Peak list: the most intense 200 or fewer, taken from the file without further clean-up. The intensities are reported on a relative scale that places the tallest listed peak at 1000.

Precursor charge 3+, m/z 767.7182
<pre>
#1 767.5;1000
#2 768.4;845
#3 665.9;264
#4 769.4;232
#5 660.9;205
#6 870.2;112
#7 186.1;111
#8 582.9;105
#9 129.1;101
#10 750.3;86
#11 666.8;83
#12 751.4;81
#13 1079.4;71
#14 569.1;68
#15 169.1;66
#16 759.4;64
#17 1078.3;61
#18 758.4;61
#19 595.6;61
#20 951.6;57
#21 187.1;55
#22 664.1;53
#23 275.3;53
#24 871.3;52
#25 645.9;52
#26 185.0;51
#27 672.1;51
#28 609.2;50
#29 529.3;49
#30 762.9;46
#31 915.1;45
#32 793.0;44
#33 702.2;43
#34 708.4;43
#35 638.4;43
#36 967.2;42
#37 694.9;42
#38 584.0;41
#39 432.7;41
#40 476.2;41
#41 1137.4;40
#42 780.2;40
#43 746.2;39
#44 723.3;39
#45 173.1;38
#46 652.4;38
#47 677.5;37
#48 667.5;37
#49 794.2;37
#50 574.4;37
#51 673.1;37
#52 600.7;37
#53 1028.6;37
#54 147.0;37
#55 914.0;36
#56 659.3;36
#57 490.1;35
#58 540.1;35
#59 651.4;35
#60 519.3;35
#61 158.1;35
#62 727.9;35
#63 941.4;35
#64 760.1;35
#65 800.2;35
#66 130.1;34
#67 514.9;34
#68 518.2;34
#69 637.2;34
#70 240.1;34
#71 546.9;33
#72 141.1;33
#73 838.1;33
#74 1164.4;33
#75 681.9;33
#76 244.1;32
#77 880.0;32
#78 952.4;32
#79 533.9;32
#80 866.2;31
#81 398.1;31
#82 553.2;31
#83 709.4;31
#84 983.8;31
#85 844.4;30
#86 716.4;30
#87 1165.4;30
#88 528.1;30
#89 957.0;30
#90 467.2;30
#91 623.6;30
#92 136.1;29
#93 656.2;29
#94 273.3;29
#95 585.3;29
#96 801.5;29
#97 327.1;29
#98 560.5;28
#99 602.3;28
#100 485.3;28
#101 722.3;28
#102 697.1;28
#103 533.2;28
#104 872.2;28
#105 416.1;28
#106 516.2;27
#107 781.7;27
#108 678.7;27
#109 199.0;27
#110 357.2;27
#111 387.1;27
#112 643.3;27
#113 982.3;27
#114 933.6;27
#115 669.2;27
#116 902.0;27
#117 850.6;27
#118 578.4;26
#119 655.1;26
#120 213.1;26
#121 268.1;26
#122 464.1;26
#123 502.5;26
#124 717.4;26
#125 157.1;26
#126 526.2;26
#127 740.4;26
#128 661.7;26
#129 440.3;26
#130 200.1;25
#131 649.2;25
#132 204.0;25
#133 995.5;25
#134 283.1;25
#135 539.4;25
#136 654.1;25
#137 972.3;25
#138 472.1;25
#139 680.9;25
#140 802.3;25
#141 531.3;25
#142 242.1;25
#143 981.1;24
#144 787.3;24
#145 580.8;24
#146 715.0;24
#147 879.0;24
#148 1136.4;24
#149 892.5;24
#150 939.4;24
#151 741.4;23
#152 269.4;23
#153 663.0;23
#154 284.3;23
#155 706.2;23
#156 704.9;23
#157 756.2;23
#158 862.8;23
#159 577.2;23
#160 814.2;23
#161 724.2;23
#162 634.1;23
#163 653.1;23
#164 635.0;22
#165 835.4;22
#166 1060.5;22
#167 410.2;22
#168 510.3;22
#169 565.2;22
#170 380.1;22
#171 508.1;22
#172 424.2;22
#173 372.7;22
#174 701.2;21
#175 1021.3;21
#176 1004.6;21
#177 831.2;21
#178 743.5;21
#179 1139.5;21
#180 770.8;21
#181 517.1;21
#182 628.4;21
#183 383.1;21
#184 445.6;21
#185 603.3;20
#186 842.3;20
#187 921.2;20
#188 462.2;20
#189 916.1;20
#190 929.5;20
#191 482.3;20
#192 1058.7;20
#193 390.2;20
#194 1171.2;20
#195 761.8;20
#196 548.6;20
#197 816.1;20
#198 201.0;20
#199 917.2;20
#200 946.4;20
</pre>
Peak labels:
186.1 b2
582.9 b10(2+)
129.1 y1-H2O
275.3 y3
716.4 b13(2+)
136.1 imm(Y)
273.3 b3
383.1 b4-H2O
921.2 b17(2+)
1058.7 y20(2+)
390.2 y4
761.8 precursor-H2O(3+)
Assignment: NASQYHLHNVPAVPTPNADGAK, probable, 90%
Molecular formula: C100H153N31O32
Mass error: +1.3 ppm
Intensity explained: 6%
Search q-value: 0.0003
Protein: Zinc finger protein swm (swm, Q9VIV2)
Location: 658-679
Species: Drosophila melanogaster
Precursor neutral mass: 2300.133 Da
Residues the ladder does not order: N1-A2, Q4-V10, P11-V13, P14-N17, G20-K22

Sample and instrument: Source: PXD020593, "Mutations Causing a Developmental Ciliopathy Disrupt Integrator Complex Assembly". Organisms in this study: Drosophila melanogaster and Homo sapiens. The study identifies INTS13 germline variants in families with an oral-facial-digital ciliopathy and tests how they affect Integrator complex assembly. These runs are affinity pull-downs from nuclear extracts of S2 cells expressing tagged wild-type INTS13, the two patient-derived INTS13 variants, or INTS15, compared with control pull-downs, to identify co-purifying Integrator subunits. Sample details: strain: S2. Cleavage enzyme: trypsin. Tandem mass spectra were obtained on Orbitrap Fusion. MS2 resolution: low (0.5 m/z tolerance).